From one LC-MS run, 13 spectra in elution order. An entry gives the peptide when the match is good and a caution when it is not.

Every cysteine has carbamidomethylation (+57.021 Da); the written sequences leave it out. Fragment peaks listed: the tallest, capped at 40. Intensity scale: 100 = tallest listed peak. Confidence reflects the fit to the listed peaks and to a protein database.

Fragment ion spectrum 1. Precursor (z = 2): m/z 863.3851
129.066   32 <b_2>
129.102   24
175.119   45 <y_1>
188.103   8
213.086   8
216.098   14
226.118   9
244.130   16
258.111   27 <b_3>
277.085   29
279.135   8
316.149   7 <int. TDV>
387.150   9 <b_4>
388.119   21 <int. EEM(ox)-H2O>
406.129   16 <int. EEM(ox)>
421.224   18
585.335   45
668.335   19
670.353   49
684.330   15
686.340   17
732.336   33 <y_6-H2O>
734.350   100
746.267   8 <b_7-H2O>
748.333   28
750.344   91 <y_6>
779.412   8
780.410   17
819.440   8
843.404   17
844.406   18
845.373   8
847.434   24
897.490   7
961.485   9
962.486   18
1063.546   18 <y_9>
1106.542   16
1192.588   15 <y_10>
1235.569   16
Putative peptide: GAEEM(ox)ETVIPTDVM(diox)R
Confidence in the match: 80%

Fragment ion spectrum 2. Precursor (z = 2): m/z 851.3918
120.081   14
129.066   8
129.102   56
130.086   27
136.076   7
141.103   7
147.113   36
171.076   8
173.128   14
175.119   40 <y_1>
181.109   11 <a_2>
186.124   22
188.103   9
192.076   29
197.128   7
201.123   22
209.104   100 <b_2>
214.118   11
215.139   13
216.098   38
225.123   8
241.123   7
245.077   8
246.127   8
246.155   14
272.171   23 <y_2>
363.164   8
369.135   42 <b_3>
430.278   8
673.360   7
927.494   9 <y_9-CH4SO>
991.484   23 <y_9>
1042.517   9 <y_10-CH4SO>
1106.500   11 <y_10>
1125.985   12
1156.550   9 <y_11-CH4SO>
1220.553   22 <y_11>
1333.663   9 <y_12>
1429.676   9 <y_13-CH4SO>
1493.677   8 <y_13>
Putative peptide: AHCLNN(deam)GVTDISM(ox)PR
Confidence in the match: 95%
Mods: deamidation on N6 and oxidation on M13
Elemental formula: C68H112N22O25S2
Protein: ADP-ribose glycohydrolase OARD1 (OARD1, H0YUB7)
Position in protein: 138-152
Order taken from the database: A1-H2, G7-M13

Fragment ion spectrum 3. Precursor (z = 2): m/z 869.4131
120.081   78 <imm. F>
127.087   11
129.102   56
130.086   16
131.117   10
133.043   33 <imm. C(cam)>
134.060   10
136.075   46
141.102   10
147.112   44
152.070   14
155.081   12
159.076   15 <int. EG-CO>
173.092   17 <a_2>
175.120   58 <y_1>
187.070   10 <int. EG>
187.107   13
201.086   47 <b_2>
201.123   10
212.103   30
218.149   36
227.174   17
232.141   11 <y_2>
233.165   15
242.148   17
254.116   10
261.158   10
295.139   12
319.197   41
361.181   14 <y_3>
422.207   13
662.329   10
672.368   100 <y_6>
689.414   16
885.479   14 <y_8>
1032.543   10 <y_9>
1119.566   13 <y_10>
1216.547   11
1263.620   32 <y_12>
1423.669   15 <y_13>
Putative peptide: EALCGSSFNVPTIEGR picked at isotope +1
Confidence in the match: 99%
Mods: only the fixed ones
Elemental formula: C73H117N21O26S
Protein: DnaJ heat shock protein family (Hsp40) member B4 (DNAJB4, H0Z8X4)
Position in protein: 262-277
Order taken from the database: E1-A2, G5-S6, N9-V10, P11-I13

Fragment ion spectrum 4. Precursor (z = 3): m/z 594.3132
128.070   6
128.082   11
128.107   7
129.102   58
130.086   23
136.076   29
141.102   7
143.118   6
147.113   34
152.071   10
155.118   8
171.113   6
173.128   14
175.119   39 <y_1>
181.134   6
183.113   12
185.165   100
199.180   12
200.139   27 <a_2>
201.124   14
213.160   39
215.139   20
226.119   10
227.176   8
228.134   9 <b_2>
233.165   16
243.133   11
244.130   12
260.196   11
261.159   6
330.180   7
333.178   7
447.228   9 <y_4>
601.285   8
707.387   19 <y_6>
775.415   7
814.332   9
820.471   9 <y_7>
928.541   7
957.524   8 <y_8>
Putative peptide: NLEDHTIHLLFSANR picked at isotope +1
Confidence in the match: 85%
Mods: none
Elemental formula: C78H122N24O24
Protein: dTMP kinase (DTYMK, A0A674GK06)
Position in protein: 62-76
Order taken from the database: N1-L2, E3-I7, L10-F11, S12-N14

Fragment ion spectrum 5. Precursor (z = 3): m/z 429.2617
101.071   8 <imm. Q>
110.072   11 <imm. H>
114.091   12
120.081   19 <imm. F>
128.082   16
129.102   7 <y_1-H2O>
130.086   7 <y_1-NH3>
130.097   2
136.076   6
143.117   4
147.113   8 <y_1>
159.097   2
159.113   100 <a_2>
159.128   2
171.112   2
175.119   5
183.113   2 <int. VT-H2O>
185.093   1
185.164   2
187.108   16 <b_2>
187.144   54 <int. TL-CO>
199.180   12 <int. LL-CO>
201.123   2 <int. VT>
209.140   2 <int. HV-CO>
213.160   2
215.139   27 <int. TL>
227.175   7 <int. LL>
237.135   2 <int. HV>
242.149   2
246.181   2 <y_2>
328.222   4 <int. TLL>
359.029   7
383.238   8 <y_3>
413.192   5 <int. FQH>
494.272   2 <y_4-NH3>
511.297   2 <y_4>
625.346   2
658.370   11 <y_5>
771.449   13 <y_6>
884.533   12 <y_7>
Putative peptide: SVTLLLFQHVK picked at isotope +1
Confidence in the match: 99%
Mods: none
Elemental formula: C61H101N15O15
Protein: EKC/KEOPS complex subunit TPRKB (TPRKB, A0A674GRB6)
Position in protein: 78-88
Order taken from the database: S1-V2, T3-L4

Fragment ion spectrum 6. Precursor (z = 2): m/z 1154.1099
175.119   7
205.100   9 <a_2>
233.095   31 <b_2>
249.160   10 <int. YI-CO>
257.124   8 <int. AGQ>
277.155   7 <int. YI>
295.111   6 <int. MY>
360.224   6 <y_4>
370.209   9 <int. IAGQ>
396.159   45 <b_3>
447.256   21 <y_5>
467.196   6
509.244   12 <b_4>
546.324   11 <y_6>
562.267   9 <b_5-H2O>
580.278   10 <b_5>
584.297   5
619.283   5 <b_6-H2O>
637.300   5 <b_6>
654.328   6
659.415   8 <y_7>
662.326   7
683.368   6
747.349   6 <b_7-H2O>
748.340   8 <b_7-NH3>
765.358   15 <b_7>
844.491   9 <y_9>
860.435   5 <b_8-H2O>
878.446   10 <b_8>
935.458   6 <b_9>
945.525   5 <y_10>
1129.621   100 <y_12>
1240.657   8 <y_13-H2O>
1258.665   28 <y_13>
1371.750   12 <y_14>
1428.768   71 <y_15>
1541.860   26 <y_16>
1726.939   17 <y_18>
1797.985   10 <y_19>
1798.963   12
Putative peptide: TMYIAGQIGLEPSTGQLVSGGVK picked at isotope +1
Confidence in the match: 99%
Mods: none
Elemental formula: C101H168N26O33S
Protein: 2-iminobutanoate/2-iminopropanoate deaminase (RIDA, A0A674GFP9)
Position in protein: 80-102
Order taken from the database: T1-M2, P12-S13, G15-Q16, G20-K23

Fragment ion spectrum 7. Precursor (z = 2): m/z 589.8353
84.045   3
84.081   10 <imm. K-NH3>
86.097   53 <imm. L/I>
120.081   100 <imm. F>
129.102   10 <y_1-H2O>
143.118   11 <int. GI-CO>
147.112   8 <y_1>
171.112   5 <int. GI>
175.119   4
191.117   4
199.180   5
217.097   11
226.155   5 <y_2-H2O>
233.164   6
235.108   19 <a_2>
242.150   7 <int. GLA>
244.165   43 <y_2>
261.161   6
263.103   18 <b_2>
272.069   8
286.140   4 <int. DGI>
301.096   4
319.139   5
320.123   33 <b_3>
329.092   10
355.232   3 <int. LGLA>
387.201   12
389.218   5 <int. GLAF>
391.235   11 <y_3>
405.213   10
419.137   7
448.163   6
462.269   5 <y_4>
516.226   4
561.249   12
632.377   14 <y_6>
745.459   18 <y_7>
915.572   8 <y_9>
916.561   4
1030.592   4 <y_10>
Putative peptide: FDGILGLAFPK picked at isotope +1
Confidence in the match: 99%
Mods: none
Elemental formula: C58H88N12O14
Protein: Cathepsin D (CTSD, A0A674HIU5)
Position in protein: 181-191
Order taken from the database: G6-L7

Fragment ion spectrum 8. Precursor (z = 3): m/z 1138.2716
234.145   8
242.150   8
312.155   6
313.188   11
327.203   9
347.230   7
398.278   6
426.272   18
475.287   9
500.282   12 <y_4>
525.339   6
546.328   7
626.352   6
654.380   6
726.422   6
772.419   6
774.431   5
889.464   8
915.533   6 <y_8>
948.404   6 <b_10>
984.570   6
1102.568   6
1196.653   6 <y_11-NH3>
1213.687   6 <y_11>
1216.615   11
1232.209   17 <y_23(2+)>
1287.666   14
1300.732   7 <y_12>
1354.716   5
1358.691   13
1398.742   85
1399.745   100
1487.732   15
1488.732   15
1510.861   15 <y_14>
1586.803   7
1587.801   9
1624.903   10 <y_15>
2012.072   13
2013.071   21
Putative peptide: YSATGPGADQPPTGIFIINPISGQLSVTKPLDR picked at isotope +2
Confidence in the match: 60%

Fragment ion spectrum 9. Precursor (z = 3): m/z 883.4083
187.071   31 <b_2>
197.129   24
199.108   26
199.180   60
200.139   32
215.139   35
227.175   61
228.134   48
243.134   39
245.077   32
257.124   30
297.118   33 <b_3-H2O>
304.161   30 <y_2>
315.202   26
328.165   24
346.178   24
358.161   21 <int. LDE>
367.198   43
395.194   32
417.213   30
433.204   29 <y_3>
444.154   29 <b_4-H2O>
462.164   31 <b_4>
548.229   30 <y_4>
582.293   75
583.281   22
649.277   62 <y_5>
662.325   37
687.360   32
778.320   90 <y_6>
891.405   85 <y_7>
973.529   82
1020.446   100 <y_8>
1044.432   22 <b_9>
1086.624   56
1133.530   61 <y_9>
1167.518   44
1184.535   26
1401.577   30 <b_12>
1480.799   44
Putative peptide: EGQM(ox)PEELNLDELLELETDEER picked at isotope +1
Confidence in the match: 99%
Mods: oxidation on M4
Elemental formula: C109H175N27O47S
Order taken from the database: E1-G2, Q3-M4, P5-N9, L10-E12, E21-R22

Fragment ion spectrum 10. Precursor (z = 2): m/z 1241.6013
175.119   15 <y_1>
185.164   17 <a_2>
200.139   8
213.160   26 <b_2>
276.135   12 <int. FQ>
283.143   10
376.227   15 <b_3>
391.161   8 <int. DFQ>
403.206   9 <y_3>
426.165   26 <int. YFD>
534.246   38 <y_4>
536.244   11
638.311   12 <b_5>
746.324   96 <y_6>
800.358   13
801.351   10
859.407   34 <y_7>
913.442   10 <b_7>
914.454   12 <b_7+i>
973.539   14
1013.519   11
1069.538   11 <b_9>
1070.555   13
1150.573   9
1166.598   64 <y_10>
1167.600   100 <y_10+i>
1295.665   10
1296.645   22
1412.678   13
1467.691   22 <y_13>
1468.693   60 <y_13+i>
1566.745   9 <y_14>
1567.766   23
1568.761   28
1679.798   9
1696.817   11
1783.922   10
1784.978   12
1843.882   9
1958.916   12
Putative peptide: IVYFDFQVGDEPPILPDMNNR picked at isotope +3
Confidence in the match: 98%
Mods: none
Elemental formula: C113H167N27O34S
Order taken from the database: I1-V2, F4-D5, F6-Q7, D10-E11, P12-I14, P16-D17

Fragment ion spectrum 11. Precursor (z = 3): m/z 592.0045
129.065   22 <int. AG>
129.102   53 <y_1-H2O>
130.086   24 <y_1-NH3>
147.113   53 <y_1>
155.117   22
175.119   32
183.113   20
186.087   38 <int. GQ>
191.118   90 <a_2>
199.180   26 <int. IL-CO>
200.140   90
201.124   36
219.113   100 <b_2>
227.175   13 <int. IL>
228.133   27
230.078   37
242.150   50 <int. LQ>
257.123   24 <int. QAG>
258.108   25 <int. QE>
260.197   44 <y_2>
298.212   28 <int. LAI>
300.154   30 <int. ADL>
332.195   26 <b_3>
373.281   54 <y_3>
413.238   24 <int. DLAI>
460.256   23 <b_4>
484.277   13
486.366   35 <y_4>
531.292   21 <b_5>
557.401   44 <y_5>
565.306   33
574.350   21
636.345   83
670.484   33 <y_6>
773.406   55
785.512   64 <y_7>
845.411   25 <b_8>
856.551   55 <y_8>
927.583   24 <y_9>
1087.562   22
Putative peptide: AFLQAGQEAADLAILLK picked at isotope +2
Confidence in the match: 99%
Mods: none
Elemental formula: C81H134N20O24
Protein: Dynactin subunit 1 (DCTN1, A0A674GZU0)
Position in protein: 769-785
Order taken from the database: A1-F2, G6-E8

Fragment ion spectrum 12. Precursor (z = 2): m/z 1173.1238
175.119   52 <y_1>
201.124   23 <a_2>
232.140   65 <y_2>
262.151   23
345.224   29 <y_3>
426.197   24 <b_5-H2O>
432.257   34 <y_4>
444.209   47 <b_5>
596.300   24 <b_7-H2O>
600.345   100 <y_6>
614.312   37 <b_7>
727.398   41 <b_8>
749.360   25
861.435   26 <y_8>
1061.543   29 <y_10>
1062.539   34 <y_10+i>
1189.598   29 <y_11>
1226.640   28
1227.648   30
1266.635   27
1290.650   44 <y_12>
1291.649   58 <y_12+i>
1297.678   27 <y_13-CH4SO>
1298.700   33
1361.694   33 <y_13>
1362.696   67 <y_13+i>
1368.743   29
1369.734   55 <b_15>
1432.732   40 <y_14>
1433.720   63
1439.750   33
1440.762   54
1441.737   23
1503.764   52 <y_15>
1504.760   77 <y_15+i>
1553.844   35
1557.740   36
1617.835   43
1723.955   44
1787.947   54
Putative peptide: DLSAGIGLLAAATQSLNM(ox)PASLGR picked at isotope +2
Confidence in the match: 99%
Mods: oxidation on M18
Elemental formula: C99H171N29O34S
Protein: Matrin-3 (MATR3, A0A674H7W2)
Position in protein: 20-43
Order taken from the database: D1-G5, I6-G7, N17-M18, P19-A20

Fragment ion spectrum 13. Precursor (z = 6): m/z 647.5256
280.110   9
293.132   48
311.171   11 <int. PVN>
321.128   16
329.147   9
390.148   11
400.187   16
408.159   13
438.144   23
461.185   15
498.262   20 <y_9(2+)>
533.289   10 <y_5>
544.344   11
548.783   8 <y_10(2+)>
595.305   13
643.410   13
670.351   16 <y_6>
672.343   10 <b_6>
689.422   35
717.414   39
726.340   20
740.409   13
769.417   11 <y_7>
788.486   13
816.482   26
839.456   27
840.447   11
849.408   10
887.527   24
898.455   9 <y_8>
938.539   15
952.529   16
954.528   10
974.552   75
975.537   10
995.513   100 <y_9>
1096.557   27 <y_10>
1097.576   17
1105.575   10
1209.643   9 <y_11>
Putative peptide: VDPVNFKLLGQCFLVVVATRNPSLLTPEVHASLDK picked at isotope +3
Confidence in the match: 55%

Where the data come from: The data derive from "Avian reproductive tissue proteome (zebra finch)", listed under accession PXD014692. The sample comes from Taeniopygia guttata. Conditions of this sample: run type: fraction series; extract: RIPA buffer protein extract, SDS-PAGE in-gel tryptic digest. Proteins were cut into peptides with trypsin. Tandem mass spectra were obtained on Q Exactive by means of HCD fragmentation.